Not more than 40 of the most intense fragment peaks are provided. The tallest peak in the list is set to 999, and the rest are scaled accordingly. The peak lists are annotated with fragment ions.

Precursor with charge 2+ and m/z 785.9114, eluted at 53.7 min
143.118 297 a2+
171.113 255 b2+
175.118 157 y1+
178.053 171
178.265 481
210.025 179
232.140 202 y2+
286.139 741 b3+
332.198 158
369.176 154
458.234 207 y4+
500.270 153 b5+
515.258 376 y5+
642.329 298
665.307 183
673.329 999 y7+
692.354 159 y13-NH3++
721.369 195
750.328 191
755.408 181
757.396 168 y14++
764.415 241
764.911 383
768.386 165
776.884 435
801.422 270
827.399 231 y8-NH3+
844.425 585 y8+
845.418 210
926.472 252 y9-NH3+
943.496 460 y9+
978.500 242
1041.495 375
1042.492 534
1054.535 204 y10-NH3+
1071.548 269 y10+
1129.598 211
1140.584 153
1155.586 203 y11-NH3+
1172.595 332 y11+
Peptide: GIDLTQVK(+43.01)GTGPEGR, 90%
Calculated mass: 1569.8111 Da; Precursor error: -1.8 ppm; Protein: Dihydrolipoyllysine-residue acetyltransferase component of pyruvate dehydrogenase complex, mitochondrial (Dlat, Q8BMF4)

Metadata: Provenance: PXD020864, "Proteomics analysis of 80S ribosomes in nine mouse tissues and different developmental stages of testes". Sample organism: Mus musculus. 80S monosomes isolated; proteins extracted in urea buffer, trypsin digested, desalted on tC18 Sep-Pak; nanoLC (Easy-nLC 1200, PepMap C18 trap and 25 cm analytical column) coupled to Orbitrap Fusion Lumos. Sample conditions: material: liver; time: adult; extract: 80S ribosome (monosome) proteins. The digesting enzyme was trypsin. Fragmentation was carried out by HCD, with Orbitrap Fusion Lumos as the instrument.